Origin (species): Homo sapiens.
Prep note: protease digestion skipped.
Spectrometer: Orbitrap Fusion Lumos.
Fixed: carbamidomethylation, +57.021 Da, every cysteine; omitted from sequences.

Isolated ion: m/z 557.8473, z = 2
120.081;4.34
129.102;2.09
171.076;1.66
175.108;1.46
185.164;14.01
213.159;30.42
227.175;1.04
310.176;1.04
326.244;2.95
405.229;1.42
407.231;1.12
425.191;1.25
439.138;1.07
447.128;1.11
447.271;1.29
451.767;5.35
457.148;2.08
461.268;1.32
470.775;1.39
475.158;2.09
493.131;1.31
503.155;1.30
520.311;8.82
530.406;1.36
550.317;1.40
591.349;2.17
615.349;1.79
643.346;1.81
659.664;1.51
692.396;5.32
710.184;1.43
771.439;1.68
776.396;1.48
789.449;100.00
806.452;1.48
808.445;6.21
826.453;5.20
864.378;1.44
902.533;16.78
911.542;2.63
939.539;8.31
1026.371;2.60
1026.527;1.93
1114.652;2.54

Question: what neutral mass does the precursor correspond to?
M = (m/z − 1.00728) × 2 = 1113.680 Da.

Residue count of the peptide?
Residue count: 10.

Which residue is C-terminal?
That is lysine (K).

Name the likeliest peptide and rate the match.
VIIPTAPLYK
Certainty: 99%
Other candidates: none

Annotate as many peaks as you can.
310.176 is y2+, 520.311 is y4+, 591.349 is y5+, 692.396 is y6+, 789.449 is y7+, 902.533 is y8+, 451.767 is y8++, 213.159 is b2+, 326.244 is b3+, 129.102 is y1-H2O+, 771.439 is y7-H2O+, 185.164 is a2+, 227.175 is int(II), 643.346 is int(PTAPLY)

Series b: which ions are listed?
b2 and b3.

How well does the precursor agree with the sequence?
The calculated m/z is 557.8472, so the error is +0.2 ppm.